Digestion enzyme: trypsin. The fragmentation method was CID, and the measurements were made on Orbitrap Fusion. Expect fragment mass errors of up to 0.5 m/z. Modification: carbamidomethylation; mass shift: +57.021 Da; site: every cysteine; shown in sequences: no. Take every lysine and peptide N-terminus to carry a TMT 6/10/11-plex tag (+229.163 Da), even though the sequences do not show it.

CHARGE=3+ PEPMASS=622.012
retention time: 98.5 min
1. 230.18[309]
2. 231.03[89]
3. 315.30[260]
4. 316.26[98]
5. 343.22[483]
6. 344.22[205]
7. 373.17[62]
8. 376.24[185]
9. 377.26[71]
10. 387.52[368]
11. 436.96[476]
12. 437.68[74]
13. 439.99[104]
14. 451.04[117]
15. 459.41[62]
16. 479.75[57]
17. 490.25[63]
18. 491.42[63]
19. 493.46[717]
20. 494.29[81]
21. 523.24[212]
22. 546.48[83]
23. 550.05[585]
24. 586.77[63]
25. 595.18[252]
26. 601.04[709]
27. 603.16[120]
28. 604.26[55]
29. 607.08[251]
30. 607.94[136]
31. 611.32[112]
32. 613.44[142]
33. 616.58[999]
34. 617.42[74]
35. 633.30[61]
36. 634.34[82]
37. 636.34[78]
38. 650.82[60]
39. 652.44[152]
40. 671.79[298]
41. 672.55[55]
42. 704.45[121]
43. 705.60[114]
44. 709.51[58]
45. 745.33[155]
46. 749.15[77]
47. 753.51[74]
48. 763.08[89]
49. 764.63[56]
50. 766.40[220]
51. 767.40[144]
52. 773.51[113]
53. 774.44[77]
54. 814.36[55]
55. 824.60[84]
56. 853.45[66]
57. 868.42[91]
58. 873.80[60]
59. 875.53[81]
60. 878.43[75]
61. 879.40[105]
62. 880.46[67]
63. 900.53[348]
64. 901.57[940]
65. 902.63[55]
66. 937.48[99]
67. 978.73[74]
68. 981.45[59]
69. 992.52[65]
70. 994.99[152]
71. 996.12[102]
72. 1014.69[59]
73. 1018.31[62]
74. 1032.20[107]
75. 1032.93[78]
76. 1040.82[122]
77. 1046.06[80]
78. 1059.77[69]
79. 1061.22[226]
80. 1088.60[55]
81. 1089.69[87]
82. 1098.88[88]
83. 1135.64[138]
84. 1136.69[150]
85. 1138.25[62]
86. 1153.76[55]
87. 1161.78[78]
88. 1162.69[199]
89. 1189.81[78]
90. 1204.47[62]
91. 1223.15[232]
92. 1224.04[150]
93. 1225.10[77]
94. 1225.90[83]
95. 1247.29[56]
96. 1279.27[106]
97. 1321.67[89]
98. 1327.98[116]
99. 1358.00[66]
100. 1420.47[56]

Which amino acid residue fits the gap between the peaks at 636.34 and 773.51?
A gap of 137.17 fits histidine (H), residue mass 137.06.

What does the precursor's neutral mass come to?
1863.014 Da [(m/z − 1.00728) × 3].

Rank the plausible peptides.
FQMHVLLNEM[Oxidation]K
Posterior probability: 99%

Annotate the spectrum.
  493.46 b6²⁺
  550.05 b7²⁺
  436.96 b5²⁺
  387.52 b4²⁺
  607.08 b8²⁺
  766.40 y4
  523.24 y2
  376.24 y1
  745.33 b10²⁺ or a4
  652.44 y3
  773.51 b4
  879.40 y5
  546.48 y7²⁺
  634.34 y3-H2O
  636.34 b3
  880.46 y5 13C
  992.52 y6

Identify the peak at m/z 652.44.
m/z 652.44 corresponds to y3, i.e. the last 3 residues (EMK), charge 1+.

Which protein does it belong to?
AMP deaminase 2 (AMPD2, Q01433), residues 332 to 342.

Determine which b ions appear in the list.
b3, b4, b5, b6, b7 and b8.